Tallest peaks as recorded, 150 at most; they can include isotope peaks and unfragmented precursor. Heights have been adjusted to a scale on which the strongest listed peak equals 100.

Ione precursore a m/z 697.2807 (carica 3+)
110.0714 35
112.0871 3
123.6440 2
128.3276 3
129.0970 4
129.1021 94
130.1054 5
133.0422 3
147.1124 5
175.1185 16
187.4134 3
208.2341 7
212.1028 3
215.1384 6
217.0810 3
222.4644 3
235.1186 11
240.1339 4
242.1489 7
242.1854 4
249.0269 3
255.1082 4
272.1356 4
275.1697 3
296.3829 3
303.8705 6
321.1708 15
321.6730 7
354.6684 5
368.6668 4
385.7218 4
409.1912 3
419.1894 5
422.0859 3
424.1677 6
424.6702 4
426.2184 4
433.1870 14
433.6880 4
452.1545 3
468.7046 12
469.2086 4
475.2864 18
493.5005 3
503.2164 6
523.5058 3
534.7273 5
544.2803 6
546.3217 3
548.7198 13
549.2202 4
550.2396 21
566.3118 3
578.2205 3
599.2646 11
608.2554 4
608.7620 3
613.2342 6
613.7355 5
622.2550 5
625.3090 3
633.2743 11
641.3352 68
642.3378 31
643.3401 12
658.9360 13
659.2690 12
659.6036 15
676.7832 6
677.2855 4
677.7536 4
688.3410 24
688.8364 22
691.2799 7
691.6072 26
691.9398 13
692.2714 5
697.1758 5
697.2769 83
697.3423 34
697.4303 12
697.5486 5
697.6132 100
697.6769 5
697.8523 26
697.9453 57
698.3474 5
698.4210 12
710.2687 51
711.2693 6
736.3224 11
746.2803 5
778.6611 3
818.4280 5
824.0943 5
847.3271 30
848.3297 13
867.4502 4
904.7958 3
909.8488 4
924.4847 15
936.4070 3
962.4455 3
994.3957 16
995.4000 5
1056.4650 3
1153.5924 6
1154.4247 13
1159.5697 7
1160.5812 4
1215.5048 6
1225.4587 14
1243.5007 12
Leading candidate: DRHW(+3.99)HEAC(+57.02)FHC(+57.02)SQC(+57.02)R - 90%
Modifications: oxidation to kynurenine on W4, carbamidomethylation on C8, carbamidomethylation on C11 and carbamidomethylation on C14; Elemental formula: C84H120N32O26S3; Matched intensity: 41%; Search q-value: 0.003; Protein match: Four and a half LIM domains protein 2 (FHL2, Q14192); Species: Homo sapiens; Measured neutral mass: 2088.820 Da; Order not fixed by the main ion series: S12-C14
Peak identities:
* 110.0714 = immonium H
* 112.0871 = immonium R-NH3
* 133.0422 = immonium C(cam)
* 175.1185 = y1
* 255.1082 = b2-NH3
* 272.1356 = b2
* 368.6668 = b5²⁺
* 409.1912 = b3
* 424.1677 = y6²⁺
* 424.6702 = y6²⁺ isotope
* 433.1870 = b6²⁺
* 433.6880 = b6²⁺ isotope
* 468.7046 = b7²⁺
* 469.2086 = b7²⁺ isotope
* 548.7198 = b8²⁺
* 549.2202 = b8²⁺ isotope
* 550.2396 = y4
* 599.2646 = b4
* 613.2342 = y9²⁺
* 613.7355 = y9²⁺ isotope
* 622.2550 = b9²⁺
* 658.9360 = y14³⁺
* 659.2690 = y14³⁺ isotope
* 659.6036 = y14³⁺ 2nd isotope
* 677.7536 = y10²⁺
* 691.2799 = p-H2O³⁺
* 691.6072 = p-NH3³⁺
* 691.9398 = p-NH3³⁺ isotope
* 692.2714 = p-NH3³⁺ 2nd isotope
* 697.2769 = p³⁺
* 710.2687 = y5
* 711.2693 = y5 isotope
* 736.3224 = b5
* 746.2803 = y11²⁺
* 847.3271 = y6
* 848.3297 = y6 isotope
* 909.8488 = y13²⁺
* 936.4070 = b7
* 994.3957 = y7
* 995.4000 = y7 isotope
* 1154.4247 = y8
* 1215.5048 = a9
* 1225.4587 = y9
* 1243.5007 = b9

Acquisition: Biological source: Homo sapiens. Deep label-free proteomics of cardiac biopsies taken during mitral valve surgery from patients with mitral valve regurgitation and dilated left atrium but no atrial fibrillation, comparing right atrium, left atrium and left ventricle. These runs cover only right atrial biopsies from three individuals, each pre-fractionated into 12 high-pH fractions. Recorded for this sample: material: right atrium biopsy; clinical group: mitral valve regurgitation; fraction: 9. The proteins were cleaved with trypsin. Fragmentation: HCD; instrument: Q Exactive.